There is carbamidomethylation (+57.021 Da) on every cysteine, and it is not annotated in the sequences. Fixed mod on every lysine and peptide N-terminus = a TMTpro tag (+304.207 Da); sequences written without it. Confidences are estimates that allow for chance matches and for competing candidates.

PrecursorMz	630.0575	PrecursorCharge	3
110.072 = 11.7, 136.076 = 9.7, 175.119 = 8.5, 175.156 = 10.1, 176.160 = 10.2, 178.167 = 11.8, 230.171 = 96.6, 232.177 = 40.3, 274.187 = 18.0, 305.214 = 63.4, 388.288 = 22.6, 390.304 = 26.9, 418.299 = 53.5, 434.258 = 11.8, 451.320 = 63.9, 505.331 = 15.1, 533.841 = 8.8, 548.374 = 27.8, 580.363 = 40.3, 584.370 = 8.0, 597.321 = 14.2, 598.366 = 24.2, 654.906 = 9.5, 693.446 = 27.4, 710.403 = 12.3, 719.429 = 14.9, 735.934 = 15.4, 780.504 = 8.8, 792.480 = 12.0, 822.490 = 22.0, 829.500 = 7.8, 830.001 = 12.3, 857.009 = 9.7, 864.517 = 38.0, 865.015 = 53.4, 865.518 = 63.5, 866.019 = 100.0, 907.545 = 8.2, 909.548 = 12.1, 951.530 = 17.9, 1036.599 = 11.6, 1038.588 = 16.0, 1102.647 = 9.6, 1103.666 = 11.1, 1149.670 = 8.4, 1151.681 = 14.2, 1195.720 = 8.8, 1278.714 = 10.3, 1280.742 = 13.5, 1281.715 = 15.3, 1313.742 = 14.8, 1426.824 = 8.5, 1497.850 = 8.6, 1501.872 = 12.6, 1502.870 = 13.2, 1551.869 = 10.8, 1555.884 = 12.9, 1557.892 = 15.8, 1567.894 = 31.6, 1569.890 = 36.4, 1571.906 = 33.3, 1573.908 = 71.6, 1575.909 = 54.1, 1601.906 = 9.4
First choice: LSKEEIEK
ID confidence: 0.99
Competing matches: none found
Mods: only the fixed ones
Calculated monoisotopic mass: 1887.1499 Da
Precursor mass error: +0.4 ppm
Bond coverage: 7 of 7
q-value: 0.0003
Order not fixed by the main ion series: none
Ions assigned: 451.320 is y1, 580.363 is y2, 693.446 is y3, 822.490 is y4, 951.530 is y5, 735.934 is y7^2+, 418.299 is b1, 505.331 is b2, 533.841 is b4^2+, 1195.720 is b5, 598.366 is b5^2+, 654.906 is b6^2+, 719.429 is b7^2+, 390.304 is a1, 305.214 is whole tag

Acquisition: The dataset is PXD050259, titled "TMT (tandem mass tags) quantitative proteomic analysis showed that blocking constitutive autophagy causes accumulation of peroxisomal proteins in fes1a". In terms of species, the sample is from Arabidopsis thaliana. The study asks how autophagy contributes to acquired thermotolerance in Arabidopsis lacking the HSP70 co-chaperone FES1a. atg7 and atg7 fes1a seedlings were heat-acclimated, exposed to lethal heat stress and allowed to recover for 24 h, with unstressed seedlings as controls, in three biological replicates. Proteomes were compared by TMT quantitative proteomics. Recorded for this sample: material: seedlings; medium: MS solid medium. Protein cleavage by trypsin. Acquisition: HCD on Q Exactive HF.